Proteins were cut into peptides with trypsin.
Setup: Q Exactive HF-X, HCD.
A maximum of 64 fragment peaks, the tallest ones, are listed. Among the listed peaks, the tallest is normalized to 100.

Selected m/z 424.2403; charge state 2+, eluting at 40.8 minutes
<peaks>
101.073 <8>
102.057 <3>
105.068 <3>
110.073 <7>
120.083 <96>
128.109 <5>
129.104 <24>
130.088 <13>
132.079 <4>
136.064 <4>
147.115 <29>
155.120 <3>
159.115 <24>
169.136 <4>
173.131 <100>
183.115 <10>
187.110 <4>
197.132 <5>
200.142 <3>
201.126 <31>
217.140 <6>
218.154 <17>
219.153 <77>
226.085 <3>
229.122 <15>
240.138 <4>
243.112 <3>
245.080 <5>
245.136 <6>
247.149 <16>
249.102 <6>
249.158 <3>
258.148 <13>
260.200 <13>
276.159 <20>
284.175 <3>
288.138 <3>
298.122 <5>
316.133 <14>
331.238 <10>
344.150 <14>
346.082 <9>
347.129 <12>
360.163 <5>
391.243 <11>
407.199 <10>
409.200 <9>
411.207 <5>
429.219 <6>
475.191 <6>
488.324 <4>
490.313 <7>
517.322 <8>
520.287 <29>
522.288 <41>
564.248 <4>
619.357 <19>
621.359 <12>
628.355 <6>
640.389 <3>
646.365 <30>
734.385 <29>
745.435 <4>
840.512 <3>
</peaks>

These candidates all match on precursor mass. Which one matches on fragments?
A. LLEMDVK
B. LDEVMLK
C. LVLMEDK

LDEVMLK, listed as B.

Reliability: 99%
Fragment assignments:
mz,ion
201.126,a2
147.115,y1
734.385,y6
129.104,y1-H2O
619.357,y5
229.122,b2
260.200,y2
130.088,y1-NH3
391.243,y3
490.313,y4
102.057,imm E
Apparently also in the isolation window: TVEWIAK/2 at m/z 423.75, with y2 218.154, y3 331.238, y4 517.322, y5 646.365, y6 745.435